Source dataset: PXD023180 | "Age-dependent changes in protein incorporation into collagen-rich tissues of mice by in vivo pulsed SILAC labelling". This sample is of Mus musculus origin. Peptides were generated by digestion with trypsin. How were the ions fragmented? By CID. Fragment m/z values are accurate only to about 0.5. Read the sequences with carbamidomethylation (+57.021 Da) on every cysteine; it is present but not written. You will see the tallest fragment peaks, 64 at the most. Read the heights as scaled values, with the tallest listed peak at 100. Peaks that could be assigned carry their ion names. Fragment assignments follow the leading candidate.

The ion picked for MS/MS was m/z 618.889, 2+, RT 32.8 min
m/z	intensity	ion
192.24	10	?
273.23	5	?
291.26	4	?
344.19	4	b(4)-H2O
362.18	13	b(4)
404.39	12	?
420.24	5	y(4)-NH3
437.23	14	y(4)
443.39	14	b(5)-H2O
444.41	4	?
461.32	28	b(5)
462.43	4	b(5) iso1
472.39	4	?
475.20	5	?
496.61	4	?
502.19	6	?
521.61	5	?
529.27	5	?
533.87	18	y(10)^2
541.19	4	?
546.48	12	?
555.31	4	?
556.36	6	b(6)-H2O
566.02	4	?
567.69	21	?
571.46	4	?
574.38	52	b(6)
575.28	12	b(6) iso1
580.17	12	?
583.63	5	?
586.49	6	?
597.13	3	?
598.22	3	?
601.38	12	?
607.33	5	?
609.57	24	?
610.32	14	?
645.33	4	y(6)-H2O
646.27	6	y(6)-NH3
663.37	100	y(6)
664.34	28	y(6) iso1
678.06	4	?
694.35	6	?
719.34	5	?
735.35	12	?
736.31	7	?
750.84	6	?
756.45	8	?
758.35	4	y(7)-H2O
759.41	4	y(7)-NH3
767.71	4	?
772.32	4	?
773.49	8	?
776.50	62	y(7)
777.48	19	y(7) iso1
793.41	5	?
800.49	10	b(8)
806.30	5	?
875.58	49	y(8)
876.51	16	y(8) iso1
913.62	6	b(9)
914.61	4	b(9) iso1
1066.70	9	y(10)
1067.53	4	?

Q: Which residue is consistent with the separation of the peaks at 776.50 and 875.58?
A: The observed gap, 99.08, agrees with the residue mass of valine (V), 99.07.

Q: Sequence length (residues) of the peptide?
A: 12 residues in total.

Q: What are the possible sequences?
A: AVGK[Label:13C(6)]VIPELNGK[Label:13C(6)] [0.99]

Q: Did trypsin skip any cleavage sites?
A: No site was missed.

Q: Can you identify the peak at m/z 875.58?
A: m/z 875.58 is due to y(8), that is, the last 8 residues (VIPELNGK), charge 1+.